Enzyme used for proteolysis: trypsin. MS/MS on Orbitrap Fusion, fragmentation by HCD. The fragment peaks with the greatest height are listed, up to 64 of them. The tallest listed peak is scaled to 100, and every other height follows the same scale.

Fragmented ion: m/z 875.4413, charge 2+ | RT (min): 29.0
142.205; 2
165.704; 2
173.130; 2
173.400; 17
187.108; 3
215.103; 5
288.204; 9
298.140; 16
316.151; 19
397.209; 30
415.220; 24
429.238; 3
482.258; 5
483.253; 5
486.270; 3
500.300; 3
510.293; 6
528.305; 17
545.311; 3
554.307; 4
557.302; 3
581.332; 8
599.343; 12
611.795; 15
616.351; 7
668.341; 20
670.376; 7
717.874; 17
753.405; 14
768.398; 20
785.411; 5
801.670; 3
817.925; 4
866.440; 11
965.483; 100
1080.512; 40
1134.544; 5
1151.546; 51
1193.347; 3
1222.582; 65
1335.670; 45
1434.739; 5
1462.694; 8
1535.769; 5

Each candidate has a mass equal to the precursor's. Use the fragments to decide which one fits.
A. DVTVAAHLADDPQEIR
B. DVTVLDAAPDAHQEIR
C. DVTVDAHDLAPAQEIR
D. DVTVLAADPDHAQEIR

D

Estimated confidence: 99%
What each peak is: y2 288.204; y4 545.311; y5 616.351; y6 753.405; y8 965.483; y9 1080.512; y10 1151.546; y11 1222.582; y11(2+) 611.795; y12 1335.670; y12(2+) 668.341; y13 1434.739; y13(2+) 717.874; y14 1535.769; y14(2+) 768.398; y15(2+) 817.925; b2 215.103; b3 316.151; b4 415.220; b5 528.305; b6 599.343; b7 670.376; b8 785.411; b11 1134.544; b14 1462.694; b3-18 298.140; b4-18 397.209; b5-18 510.293; b6-18 581.332; a2 187.108; prec-18(2+) 866.440